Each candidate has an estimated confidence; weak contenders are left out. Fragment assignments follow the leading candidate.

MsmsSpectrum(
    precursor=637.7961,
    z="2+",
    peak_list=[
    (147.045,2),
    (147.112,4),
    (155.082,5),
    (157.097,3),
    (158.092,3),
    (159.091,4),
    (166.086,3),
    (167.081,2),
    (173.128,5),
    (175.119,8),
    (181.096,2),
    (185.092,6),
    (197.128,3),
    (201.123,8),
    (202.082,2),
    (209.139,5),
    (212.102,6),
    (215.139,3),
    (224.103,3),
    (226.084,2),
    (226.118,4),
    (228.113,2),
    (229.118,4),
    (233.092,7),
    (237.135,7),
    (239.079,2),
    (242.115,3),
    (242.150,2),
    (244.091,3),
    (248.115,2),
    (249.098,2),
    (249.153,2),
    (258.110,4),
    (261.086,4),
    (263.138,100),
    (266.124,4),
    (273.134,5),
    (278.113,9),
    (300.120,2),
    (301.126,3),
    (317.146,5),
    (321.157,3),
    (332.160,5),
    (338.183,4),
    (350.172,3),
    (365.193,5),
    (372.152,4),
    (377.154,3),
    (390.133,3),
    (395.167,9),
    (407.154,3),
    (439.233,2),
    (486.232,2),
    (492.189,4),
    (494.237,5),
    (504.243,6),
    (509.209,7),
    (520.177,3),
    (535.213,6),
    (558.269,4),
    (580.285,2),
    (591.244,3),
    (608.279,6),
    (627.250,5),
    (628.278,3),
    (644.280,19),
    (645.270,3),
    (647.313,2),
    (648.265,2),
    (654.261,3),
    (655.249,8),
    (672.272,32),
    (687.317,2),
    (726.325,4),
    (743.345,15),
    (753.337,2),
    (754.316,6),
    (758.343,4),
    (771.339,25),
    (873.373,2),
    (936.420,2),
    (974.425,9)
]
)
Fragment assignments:
166.086	y1 +F
263.138	y2 +P
350.172	y3 +S
504.243	y5 +PG
278.113	b2 +YN
407.154	b3 +E
535.213	b4 +Q
672.272	b5 +H
771.339	b6 +V
332.160	y3-18
486.232	y5-18
261.086	b2-17
390.133	b3-17
654.261	b5-18
655.249	b5-17
753.337	b6-18
754.316	b6-17
644.280	a5
743.345	a6
155.082	int PG
157.097	int SP-28
167.081	int SP-18
185.092	int SP
197.128	int VP
209.139	int HV-28
224.103	int PGS-18
237.135	int HV
242.115	int PGS
244.091	int NE
258.110	int EQ
266.124	int QH
365.193	int QHV
372.152	int NEQ
377.154	int EQH-18
395.167	int EQH
494.237	int EQHV
509.209	int NEQH
Best hit: YNEQHVPGSPF
Estimated probability: 0.99
Also possible: none close
PTMs: none
Calculated monoisotopic mass: 1273.5728 Da
Share of listed intensity explained: 68%
Protein: Filamin-A (FLNA, P21333)
Location: 1938-1948
Species: Homo sapiens
Precursor neutral mass: 1273.578 Da
Order taken from the database: Y1-N2, P7-G8

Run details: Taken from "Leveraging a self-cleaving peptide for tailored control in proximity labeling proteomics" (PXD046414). The material is from Homo sapiens. Recorded for this sample: material: cells; extract: streptavidin pull-down of biotinylated proteins. Cleavage enzyme: trypsin. The instrument used was Q Exactive HF. The software merged each recognised isotope cluster into one peak at charge 1.